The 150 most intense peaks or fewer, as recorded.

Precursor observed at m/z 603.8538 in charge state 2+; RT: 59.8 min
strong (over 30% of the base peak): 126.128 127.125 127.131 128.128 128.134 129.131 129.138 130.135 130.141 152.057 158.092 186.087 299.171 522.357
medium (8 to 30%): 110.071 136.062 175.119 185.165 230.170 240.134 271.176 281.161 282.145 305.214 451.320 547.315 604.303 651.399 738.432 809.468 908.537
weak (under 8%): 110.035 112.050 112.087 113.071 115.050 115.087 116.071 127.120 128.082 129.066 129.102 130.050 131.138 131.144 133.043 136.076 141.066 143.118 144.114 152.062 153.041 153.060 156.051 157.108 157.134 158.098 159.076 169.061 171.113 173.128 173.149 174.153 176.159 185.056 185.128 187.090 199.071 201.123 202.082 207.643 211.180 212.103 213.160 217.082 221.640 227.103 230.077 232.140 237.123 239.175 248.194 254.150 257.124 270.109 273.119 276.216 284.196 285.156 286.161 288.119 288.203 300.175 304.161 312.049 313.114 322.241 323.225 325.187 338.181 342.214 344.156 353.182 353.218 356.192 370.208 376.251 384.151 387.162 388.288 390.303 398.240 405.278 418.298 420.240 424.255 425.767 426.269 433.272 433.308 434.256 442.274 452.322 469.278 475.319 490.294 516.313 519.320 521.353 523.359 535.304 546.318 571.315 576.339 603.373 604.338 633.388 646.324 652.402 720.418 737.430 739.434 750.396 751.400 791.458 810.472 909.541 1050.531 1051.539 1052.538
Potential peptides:
- NALVASEAK[TMTpro] (0.99)
Mods: a TMTpro tag on K9; Precursor error: -0.8 ppm; Explained intensity: 78%; Backbone bonds with an ion: 7 of 8; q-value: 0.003; From protein: ARF GTPase-activating protein GIT2 (GIT2, Q14161); Organism: Homo sapiens; Measured neutral mass: 1205.693 Da
Fragment annotation: 128.13 -> reporter ion | 128.13 -> reporter ion | 127.13 -> reporter ion | 127.13 -> reporter ion | 130.14 -> reporter ion | 129.14 -> reporter ion | 299.17 -> b3 | 126.13 -> reporter ion | 129.13 -> reporter ion | 130.14 -> reporter ion | 186.09 -> b2 | 158.09 -> a2 | 522.36 -> y2 | 451.32 -> y1 | 809.47 -> y5 | 738.43 -> y4 | 305.21 -> tag ion | 271.18 -> a3 | 651.40 -> y3 | 282.15 -> b3-NH3 | 281.16 -> b3-H2O | 908.54 -> y6 | 185.17 -> LV-CO internal | 213.16 -> LV internal | 141.07 -> AS-H2O internal | 398.24 -> b4 | 810.47 -> y5 iso1 | 300.18 -> b3 iso1 | 185.13 -> AL internal | 131.14 -> reporter ion | 739.43 -> y4 iso1 | 791.46 -> y5-H2O | 523.36 -> y2 iso1 | 270.11 -> ASE-H2O internal | 909.54 -> y6 iso1 | 452.32 -> y1 iso1 | 284.20 -> ALV internal | 171.11 -> VA internal | 131.14 -> reporter ion | 217.08 -> SE internal | 187.09 -> b2 iso1 | 143.12 -> VA-CO internal | 652.40 -> y3 iso1 | 720.42 -> y4-H2O | 633.39 -> y3-H2O | 288.12 -> ASE internal | 157.13 -> AL-CO internal | 159.08 -> AS internal | 199.07 -> SE-H2O internal | 469.28 -> b5 | 169.06 -> b2-NH3 | 433.31 -> y1-H2O | 127.12 -> reporter ion

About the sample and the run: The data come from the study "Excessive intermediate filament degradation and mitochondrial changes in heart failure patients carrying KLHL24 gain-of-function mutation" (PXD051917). Biological source: Homo sapiens. Proteins were subjected to digestion with trypsin. Instrument: Orbitrap Exploris 480; fragmentation: HCD.